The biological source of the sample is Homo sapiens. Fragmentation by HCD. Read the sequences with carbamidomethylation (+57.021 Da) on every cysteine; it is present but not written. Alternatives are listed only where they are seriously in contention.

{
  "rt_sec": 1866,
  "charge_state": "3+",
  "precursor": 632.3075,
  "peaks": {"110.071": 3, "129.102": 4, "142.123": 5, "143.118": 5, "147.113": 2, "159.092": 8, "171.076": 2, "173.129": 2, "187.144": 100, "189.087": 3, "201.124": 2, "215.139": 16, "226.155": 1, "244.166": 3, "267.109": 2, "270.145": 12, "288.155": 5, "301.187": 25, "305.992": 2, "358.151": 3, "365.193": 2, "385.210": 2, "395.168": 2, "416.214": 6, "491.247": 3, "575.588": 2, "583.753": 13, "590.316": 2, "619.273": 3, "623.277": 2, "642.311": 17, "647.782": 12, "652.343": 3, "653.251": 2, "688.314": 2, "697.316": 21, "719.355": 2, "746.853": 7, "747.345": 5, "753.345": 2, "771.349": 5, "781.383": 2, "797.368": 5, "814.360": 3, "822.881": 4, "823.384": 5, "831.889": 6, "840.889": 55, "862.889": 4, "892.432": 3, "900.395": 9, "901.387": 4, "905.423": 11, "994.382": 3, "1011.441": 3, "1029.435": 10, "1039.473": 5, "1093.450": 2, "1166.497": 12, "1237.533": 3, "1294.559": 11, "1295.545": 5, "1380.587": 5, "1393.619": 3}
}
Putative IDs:
* TISTVVGAHEEEPEDGPK | firm
Molecular formula: C80H127N21O32
Theoretical neutral mass: 1893.8956 Da
Backbone bonds with an ion: 15 of 17
Taxon: Homo sapiens
Neutral mass: 1893.901 Da
Peaks accounted for: a2 = 187.144, y16++ = 840.889, y3 = 301.187, y13++ = 697.316, y6 = 642.311, b2 = 215.139, y10++ = 583.753, y12++ = 647.782, y10 = 1166.497, int. STV-H2O = 270.145, y12 = 1294.559, y9 = 1029.435, y8 = 900.395, y14++ = 746.853, y16-H2O++ = 831.889, y4 = 416.214, y7 = 771.349, int. STV = 288.155, y15++ = 797.368, y1-H2O = 129.102, H immonium = 110.071, y2 = 244.166, y11 = 1237.533, y11++ = 619.273, int. ST = 189.087, y13 = 1393.619, b4-H2O = 385.210, int. VGAH = 365.193, int. IS-CO = 173.129, y1 = 147.113, int. GAHE = 395.168, int. IS = 201.124, y7-H2O = 753.345, int. HE = 267.109, y13-H2O++ = 688.314, int. ST-H2O = 171.076, y2-H2O = 226.155